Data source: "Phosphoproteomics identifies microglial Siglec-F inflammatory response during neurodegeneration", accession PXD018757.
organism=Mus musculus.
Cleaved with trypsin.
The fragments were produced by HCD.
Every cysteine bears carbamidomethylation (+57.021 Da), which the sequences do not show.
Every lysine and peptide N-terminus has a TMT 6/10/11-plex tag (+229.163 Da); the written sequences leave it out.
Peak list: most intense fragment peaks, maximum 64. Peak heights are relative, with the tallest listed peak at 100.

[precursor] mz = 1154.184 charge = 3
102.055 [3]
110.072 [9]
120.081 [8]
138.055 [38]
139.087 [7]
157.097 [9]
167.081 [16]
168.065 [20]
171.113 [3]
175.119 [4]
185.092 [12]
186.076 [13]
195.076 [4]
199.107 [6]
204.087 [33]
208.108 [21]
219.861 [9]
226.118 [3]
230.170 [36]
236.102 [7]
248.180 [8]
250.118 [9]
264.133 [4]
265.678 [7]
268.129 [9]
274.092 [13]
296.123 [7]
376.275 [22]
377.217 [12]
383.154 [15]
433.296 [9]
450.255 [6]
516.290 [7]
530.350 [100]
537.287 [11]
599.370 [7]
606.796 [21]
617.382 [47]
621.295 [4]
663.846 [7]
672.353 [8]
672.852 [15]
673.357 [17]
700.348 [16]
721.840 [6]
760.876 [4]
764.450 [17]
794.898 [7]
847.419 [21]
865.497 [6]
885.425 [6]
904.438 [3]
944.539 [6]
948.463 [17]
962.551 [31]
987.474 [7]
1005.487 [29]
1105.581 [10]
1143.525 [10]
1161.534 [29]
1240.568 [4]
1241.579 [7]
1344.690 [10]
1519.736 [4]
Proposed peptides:
1. GYSYFTGSS[Phospho]PPLS[Phospho]PSTPS[Phospho]ESPTFSPGK (prob. 0.40)
2. GYSYFTGSSPPLS[Phospho]PS[Phospho]TPSES[Phospho]PTFSPGK (prob. 0.40)
3. GYSYFTGSS[Phospho]PPLSPS[Phospho]TPS[Phospho]ESPTFSPGK (prob. 0.05)
4. GYSYFTGS[Phospho]SPPLS[Phospho]PSTPS[Phospho]ESPTFSPGK (prob. 0.05)
These differ only in where the modification sits.
Source protein: Protein bassoon (Bsn, O88737) | Protein positions: 1474-1500 | Taxon: Mus musculus
Ions assigned, taking the likeliest candidate: [(102.055, "imm(E)"), (120.081, "imm(F)"), (157.097, "int PS-CO"), (167.081, "int PS-H2O"), (171.113, "int TP-CO"), (185.092, "int PS"), (199.107, "int TP"), (230.170, "tag ion"), (265.678, "y3^2+"), (376.275, "y1"), (433.296, "y2"), (450.255, "b2"), (516.290, "y8-H2O^2+"), (530.350, "y3"), (537.287, "b3"), (599.370, "y4-H2O"), (617.382, "y4"), (672.353, "a4"), (672.852, "y11-H3PO4^2+"), (673.357, "y11-H3PO4^2+ 13C"), (700.348, "b4"), (721.840, "y11^2+"), (764.450, "y5"), (847.419, "b5"), (865.497, "y6"), (944.539, "y7-H2O"), (948.463, "b6"), (962.551, "y7"), (987.474, "b7-H2O"), (1005.487, "b7"), (1161.534, "b9-H3PO4"), (1344.690, "y11-H3PO4")]